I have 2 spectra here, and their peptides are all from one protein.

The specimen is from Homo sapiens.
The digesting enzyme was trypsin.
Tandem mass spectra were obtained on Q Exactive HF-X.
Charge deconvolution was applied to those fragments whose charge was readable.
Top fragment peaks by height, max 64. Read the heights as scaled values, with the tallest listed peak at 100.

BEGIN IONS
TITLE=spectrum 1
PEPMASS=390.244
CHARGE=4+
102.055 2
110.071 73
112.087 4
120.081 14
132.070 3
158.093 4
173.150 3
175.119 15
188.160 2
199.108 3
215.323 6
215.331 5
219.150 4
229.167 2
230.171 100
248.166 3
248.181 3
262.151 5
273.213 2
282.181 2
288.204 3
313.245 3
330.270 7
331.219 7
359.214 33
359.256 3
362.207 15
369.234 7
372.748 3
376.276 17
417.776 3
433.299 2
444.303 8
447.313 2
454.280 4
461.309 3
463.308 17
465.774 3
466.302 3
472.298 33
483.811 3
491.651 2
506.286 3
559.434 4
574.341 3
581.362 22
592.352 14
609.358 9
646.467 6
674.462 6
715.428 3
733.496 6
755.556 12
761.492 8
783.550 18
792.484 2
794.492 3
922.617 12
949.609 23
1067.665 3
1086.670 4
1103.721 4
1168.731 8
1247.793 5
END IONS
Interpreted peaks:
376.28  y1
463.31  y2
592.35  y3
949.61  y4
1086.67  y5
359.21  b1
472.30  b2
609.36  b3
483.81  b4^2
574.34  y3-H2O
466.30  y4-H2O^2
331.22  a1
444.30  a2
581.36  a3
102.06  immonium E
110.07  immonium H
230.17  whole tag
Peptide call: (tmt)-ELHK(tmt)ESK(tmt) (confident, 99%)

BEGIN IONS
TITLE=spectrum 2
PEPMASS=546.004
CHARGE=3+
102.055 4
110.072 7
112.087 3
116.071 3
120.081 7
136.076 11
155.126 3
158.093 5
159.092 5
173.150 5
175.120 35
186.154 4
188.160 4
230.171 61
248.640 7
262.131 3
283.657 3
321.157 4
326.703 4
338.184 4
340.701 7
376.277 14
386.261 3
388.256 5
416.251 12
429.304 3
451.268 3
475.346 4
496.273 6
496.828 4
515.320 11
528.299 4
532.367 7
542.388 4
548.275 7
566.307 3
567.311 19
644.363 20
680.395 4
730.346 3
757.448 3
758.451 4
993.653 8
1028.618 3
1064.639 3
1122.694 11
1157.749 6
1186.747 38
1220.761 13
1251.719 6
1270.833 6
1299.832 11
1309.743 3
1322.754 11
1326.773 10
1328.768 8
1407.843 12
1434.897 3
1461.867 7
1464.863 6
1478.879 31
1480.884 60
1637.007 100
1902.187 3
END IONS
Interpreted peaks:
175.12  y1
338.18  y2
451.27  y3
496.83  y6^2
1220.76  y8
416.25  b1
515.32  b2
644.36  b3
757.45  b4
158.09  y1-NH3
321.16  y2-NH3
388.26  a1
542.39  int. LAK(tmt)
102.06  immonium E
112.09  immonium R-NH3
136.08  immonium Y
159.09  immonium W
230.17  whole tag
Peptide call: (tmt)-WVELAK(tmt)LYR (confident, 99%)

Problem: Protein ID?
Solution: DNA-dependent protein kinase catalytic subunit (PRKDC, P78527).